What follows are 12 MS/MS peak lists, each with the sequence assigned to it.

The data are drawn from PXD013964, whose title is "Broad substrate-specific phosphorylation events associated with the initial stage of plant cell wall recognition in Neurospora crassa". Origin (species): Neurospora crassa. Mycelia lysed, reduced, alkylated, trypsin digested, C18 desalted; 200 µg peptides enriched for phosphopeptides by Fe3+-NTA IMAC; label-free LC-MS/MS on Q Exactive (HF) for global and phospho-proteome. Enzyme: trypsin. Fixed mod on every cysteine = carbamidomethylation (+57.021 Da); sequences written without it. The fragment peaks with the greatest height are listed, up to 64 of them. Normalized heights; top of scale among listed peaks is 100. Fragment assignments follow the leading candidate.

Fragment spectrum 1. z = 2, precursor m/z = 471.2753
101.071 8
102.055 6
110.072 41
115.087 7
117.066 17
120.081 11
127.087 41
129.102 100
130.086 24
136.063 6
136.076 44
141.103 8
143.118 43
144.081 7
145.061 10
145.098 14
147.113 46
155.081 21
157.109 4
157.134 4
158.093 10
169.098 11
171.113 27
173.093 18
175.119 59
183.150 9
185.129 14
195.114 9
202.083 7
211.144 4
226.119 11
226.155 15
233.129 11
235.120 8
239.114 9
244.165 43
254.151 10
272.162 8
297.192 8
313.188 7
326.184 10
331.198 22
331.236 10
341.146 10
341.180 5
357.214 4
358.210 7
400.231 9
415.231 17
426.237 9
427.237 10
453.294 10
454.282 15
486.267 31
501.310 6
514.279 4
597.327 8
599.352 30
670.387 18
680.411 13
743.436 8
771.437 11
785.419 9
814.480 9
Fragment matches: 147.11 (y1); 244.17 (y2); 358.21 (y3); 415.23 (y4); 486.27 (y5); 599.35 (y6); 670.39 (y7); 771.44 (y8); 171.11 (b2); 272.16 (b3); 129.10 (y1-H2O); 130.09 (y1-NH3); 226.16 (y2-H2O); 341.18 (y3-NH3); 254.15 (b3-H2O); 143.12 (a2); 313.19 (internal ALAG); 357.21 (internal ATAL)
Proposed peptide: VATALAGNPK [high]

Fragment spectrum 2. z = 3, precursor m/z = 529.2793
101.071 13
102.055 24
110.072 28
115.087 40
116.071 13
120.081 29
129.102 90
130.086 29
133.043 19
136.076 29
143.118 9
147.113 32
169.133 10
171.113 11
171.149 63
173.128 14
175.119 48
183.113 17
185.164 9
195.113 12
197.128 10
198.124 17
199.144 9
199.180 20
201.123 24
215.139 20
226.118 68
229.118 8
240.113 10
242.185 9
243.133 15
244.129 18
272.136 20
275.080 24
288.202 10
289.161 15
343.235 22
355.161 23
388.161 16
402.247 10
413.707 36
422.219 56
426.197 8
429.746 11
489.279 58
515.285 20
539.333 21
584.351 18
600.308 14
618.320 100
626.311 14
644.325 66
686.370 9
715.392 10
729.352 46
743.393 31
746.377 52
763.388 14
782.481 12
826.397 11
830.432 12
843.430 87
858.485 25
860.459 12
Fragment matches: 175.12 (y1); 289.16 (y2); 402.25 (y3); 489.28 (y4); 618.32 (y5); 746.38 (y6); 843.43 (y7); 422.22 (y7^2+); 244.13 (b2); 515.29 (b5); 644.33 (b6); 743.39 (b7); 272.14 (y2-NH3); 600.31 (y5-H2O); 826.40 (y7-NH3); 413.71 (y7-NH3^2+); 226.12 (b2-H2O); 626.31 (b6-H2O); 169.13 (internal VP-CO); 173.13 (internal SL-CO); 183.11 (internal SL-H2O); 197.13 (internal VP); 201.12 (internal SL); 215.14 (internal LE-CO); 229.12 (internal EV); 243.13 (internal LE); 355.16 (internal PQE); 101.07 (imm. Q); 102.06 (imm. E)
Proposed peptide: KDASLEVPQESLNR [high]

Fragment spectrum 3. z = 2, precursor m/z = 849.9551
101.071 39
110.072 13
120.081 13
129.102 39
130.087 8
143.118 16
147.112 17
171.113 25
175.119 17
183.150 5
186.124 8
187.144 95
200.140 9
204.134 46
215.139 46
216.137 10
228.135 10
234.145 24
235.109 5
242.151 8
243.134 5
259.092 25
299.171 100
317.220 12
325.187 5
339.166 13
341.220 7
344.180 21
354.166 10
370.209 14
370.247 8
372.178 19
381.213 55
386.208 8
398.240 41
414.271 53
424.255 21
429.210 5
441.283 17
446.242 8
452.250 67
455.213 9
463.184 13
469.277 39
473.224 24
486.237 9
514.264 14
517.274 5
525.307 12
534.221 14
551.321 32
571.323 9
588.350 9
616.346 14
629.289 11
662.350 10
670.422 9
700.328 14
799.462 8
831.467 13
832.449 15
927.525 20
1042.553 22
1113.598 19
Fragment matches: 147.11 (y1); 204.13 (y2); 317.22 (y3); 414.27 (y4); 670.42 (y6); 799.46 (y7); 927.53 (y9); 1042.55 (y10); 1113.60 (y11); 215.14 (b2); 344.18 (b3); 473.22 (b4); 129.10 (y1-H2O); 130.09 (y1-NH3); 186.12 (y2-H2O); 525.31 (y5-NH3); 455.21 (b4-H2O); 187.14 (a2); 354.17 (internal IEE-H2O); 372.18 (internal IEE); 101.07 (imm. Q)
Proposed peptide: TIEELADGAEKQPIGK [fairly high]

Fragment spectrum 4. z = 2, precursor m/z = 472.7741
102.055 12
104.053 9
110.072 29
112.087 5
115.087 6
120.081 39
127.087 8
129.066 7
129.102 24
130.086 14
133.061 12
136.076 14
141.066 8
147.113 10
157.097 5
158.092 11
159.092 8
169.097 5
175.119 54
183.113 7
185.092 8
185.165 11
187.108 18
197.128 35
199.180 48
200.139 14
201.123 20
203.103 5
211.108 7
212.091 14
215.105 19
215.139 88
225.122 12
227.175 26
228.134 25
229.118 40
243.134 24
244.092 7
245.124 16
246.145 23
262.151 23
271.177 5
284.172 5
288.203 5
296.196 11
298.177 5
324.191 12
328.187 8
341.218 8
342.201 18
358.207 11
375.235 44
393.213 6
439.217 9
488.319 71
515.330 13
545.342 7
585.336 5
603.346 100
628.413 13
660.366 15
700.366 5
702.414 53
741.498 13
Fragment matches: 175.12 (y1); 262.15 (y2); 375.24 (y3); 488.32 (y4); 603.35 (y5); 702.41 (y6); 243.13 (b2); 342.20 (b3); 158.09 (y1-NH3); 245.12 (y2-NH3); 358.21 (y3-NH3); 585.34 (y5-H2O); 225.12 (b2-H2O); 324.19 (b3-H2O); 439.22 (b4-H2O); 102.06 (a1); 215.14 (a2); 183.11 (internal LS-H2O); 199.18 (internal IL-CO); 201.12 (internal LS); 227.18 (internal IL); 229.12 (internal DI); 328.19 (internal LVD); 112.09 (imm. R-NH3)
Proposed peptide: ELVDILSR [high]

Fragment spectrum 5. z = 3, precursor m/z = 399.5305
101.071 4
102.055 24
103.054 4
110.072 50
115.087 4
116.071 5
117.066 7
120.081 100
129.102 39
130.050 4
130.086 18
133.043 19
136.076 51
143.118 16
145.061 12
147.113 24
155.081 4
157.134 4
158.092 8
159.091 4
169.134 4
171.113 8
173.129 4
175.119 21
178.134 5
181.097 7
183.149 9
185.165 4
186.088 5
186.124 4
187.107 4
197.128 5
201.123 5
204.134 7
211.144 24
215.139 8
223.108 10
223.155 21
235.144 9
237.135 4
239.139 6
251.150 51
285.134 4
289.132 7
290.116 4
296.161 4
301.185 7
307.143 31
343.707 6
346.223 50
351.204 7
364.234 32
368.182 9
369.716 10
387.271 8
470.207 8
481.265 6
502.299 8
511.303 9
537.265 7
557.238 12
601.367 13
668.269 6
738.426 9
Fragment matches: 147.11 (y1); 307.14 (y2); 470.21 (y3); 557.24 (y4); 251.15 (b2); 364.23 (b3); 511.30 (b4); 129.10 (y1-H2O); 130.09 (y1-NH3); 289.13 (y2-H2O); 290.12 (y2-NH3); 668.27 (y5-H2O); 346.22 (b3-H2O); 223.16 (a2); 102.06 (imm. E); 110.07 (imm. H); 120.08 (imm. F); 133.04 (imm. C(cam)); 136.08 (imm. Y)
Proposed peptide: HLIFESYCK [high]

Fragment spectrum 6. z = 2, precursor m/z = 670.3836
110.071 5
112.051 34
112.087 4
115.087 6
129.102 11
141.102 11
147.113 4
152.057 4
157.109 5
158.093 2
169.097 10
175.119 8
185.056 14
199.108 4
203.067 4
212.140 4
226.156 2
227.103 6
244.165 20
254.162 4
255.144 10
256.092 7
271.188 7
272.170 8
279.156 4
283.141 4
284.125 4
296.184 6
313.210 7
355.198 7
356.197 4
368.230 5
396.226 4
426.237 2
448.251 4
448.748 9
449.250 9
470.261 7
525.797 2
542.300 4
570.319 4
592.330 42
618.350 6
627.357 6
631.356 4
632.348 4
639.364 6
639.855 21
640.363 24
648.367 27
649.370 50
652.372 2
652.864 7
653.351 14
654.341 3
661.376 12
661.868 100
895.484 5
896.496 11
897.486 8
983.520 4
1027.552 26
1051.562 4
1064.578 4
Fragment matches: 175.12 (y1); 272.17 (y2); 1027.55 (y10); 592.33 (y11^2+); 313.21 (b2); 157.11 (y1-H2O); 158.09 (y1-NH3); 254.16 (y2-H2O); 255.14 (y2-NH3); 570.32 (y5-NH3); 296.18 (b2-NH3); 1051.56 (b10-NH3); 525.80 (b10-H2O^2+); 661.38 (precursor-H2O^2+); 661.87 (precursor-NH3^2+); 283.14 (internal PGQ); 112.09 (imm. R-NH3)
Proposed peptide: RRPGQSAITTPR [fairly high]

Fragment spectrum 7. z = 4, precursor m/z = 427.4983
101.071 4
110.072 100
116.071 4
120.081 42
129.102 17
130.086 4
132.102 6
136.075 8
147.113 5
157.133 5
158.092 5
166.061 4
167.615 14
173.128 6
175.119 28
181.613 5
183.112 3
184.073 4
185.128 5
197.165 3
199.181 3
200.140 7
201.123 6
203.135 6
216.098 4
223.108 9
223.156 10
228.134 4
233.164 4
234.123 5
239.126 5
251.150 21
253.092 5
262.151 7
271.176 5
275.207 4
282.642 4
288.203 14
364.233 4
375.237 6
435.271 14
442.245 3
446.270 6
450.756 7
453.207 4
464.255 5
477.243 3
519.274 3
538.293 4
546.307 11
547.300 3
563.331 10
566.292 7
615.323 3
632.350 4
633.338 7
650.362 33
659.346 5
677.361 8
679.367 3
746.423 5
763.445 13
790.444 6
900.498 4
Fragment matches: 175.12 (y1); 288.20 (y2); 435.27 (y3); 563.33 (y4); 650.36 (y5); 763.45 (y6); 900.50 (y7); 450.76 (y7^2+); 158.09 (y1-NH3); 271.18 (y2-NH3); 546.31 (y4-NH3); 632.35 (y5-H2O); 633.34 (y5-NH3); 746.42 (y6-NH3); 442.25 (y7-NH3^2+); 181.61 (b3-NH3^2+); 477.24 (b4-NH3); 239.13 (b4-NH3^2+); 282.64 (b5-NH3^2+); 677.36 (b6-NH3); 790.44 (b7-NH3); 464.26 (b8-NH3^2+); 173.13 (internal SL-CO); 183.11 (internal SL-H2O); 201.12 (internal SL); 216.10 (internal SQ); 223.16 (internal LH-CO); 251.15 (internal LH); 253.09 (internal HD); 364.23 (internal LLH); 453.21 (internal LHDS); 101.07 (imm. Q); 110.07 (imm. H); 120.08 (imm. F)
Proposed peptide: KLHDSLLHLSQFLR [high]

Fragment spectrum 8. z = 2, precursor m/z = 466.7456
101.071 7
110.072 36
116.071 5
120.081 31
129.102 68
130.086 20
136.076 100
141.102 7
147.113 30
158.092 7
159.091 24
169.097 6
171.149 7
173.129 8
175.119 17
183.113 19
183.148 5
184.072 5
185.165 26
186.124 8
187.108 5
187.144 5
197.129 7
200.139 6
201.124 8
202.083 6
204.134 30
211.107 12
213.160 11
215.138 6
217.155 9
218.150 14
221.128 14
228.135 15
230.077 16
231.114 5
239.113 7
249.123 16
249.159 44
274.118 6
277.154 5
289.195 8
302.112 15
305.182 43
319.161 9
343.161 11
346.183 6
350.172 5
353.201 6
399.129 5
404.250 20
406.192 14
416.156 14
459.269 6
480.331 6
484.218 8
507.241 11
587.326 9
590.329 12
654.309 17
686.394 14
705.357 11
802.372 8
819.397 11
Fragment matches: 147.11 (y1); 218.15 (y2); 305.18 (y3); 404.25 (y4); 590.33 (y5); 705.36 (y6); 819.40 (y7); 228.14 (b2); 343.16 (b3); 129.10 (y1-H2O); 130.09 (y1-NH3); 201.12 (y2-NH3); 802.37 (y7-NH3); 211.11 (b2-NH3); 200.14 (a2); 416.16 (internal NDW); 159.09 (imm. W)
Proposed peptide: LNDWVSAK [high]

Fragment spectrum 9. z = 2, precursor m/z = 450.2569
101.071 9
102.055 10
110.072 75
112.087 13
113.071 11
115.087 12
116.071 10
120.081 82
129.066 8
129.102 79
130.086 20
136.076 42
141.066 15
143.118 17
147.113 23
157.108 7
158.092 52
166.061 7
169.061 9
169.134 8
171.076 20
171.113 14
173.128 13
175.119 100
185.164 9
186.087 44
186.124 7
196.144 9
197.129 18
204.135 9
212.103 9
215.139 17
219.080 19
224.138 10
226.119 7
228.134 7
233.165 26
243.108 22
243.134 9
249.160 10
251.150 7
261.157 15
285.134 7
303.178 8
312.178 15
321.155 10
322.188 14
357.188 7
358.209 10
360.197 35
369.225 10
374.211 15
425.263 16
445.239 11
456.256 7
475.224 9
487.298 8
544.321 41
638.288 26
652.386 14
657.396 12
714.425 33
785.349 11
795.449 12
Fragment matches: 175.12 (y1); 303.18 (y3); 374.21 (y4); 487.30 (y5); 544.32 (y6); 657.40 (y7); 714.43 (y8); 186.09 (b2); 243.11 (b3); 157.11 (y1-H2O); 357.19 (y4-NH3); 169.06 (b2-NH3); 158.09 (a2); 228.13 (internal GLG); 112.09 (imm. R-NH3)
Proposed peptide: NAGLGIAGAR [high]

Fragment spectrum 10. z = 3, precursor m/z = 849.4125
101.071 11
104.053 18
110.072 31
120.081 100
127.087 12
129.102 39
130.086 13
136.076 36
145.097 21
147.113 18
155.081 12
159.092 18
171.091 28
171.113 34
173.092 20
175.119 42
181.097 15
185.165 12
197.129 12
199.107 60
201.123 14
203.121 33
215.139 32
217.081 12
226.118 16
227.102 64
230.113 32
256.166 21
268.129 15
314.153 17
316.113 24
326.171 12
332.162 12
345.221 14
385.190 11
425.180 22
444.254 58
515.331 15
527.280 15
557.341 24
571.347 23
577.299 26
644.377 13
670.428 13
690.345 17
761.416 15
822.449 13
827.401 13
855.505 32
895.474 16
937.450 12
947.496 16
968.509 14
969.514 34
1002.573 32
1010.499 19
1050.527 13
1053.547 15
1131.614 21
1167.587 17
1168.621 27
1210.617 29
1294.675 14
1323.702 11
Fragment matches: 175.12 (y1); 345.22 (y3); 515.33 (y5); 644.38 (y6); 895.47 (y8); 1010.50 (y9); 1210.62 (y11); 1323.70 (y12); 173.09 (b2); 155.08 (b2-H2O); 145.10 (a2); 104.05 (imm. M); 110.07 (imm. H); 120.08 (imm. F)
Proposed peptide: ATPTSEAATDMFLSLDNHEAVAVR [fairly high]

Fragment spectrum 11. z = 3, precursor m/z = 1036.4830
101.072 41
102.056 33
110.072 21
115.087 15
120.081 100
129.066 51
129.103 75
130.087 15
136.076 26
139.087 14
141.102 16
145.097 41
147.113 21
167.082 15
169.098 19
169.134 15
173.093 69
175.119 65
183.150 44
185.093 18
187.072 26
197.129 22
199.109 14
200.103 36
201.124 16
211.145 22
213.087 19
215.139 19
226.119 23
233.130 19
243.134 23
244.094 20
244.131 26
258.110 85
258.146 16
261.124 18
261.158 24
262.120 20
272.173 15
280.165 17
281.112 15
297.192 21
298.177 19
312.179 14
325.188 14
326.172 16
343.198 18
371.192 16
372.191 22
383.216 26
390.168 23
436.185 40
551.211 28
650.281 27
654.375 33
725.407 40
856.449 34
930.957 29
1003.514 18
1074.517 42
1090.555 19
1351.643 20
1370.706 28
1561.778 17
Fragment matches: 147.11 (y1); 436.19 (y3); 551.21 (y4); 650.28 (y5); 1074.52 (y9); 1370.71 (y12); 930.96 (y16^2+); 129.07 (b2); 258.11 (b3); 371.19 (b4); 129.10 (y1-H2O); 130.09 (y1-NH3); 258.15 (y2-H2O); 101.07 (a2); 343.20 (a4); 297.19 (internal PAK); 326.17 (internal PDL); 372.19 (internal TGVN); 390.17 (internal PYE); 102.06 (imm. E); 120.08 (imm. F); 136.08 (imm. Y)
Proposed peptide: AGEIENFTGVNDPYETPAKPDLVVDCEK [fairly high]

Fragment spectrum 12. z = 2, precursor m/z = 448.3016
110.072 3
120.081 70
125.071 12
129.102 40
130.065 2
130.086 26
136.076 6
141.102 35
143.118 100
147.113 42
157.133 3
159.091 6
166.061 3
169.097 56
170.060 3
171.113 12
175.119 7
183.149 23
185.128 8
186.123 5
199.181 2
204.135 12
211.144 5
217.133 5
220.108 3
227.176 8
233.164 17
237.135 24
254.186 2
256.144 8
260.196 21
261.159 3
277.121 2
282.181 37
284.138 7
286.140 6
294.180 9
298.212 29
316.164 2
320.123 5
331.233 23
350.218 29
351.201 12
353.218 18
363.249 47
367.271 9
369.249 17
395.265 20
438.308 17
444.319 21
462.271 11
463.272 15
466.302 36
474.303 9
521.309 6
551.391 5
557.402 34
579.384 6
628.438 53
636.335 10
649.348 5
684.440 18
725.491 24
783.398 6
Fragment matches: 147.11 (y1); 260.20 (y2); 331.23 (y3); 444.32 (y4); 557.40 (y5); 628.44 (y6); 725.49 (y7); 363.25 (y7^2+); 171.11 (b2); 129.10 (y1-H2O); 130.09 (y1-NH3); 143.12 (a2); 282.18 (internal LPA); 298.21 (internal ALL); 369.25 (internal ALLA); 395.27 (internal LPAL); 466.30 (internal PALLA); 579.38 (internal PALLAL)
Proposed peptide: GLPALLALK [high]